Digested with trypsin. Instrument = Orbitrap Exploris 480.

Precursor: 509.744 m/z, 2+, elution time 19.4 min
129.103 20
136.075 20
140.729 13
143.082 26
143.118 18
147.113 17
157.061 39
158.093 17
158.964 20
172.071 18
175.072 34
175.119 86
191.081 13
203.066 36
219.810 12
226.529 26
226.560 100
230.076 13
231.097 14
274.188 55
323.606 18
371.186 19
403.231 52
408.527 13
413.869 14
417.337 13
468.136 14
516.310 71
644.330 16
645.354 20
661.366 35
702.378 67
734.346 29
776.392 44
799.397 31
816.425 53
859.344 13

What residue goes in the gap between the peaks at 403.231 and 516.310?
Difference 113.079, in line with leucine or isoleucine (L/I) (residue mass 113.084).

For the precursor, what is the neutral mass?
First m/z − 1.00728, then × 2: 1017.473 Da.

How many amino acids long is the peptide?
The peptide has 9 residues.

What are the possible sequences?
#1 SDNGEIEVR (0.99)

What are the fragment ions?
175.119 [y1], 274.188 [y2], 403.231 [y3], 516.310 [y4], 645.354 [y5], 702.378 [y6], 816.425 [y7], 203.066 [b2], 158.093 [y1-NH3], 799.397 [y7-NH3], 175.072 [a2], 172.071 [int NG], 230.076 [int DN]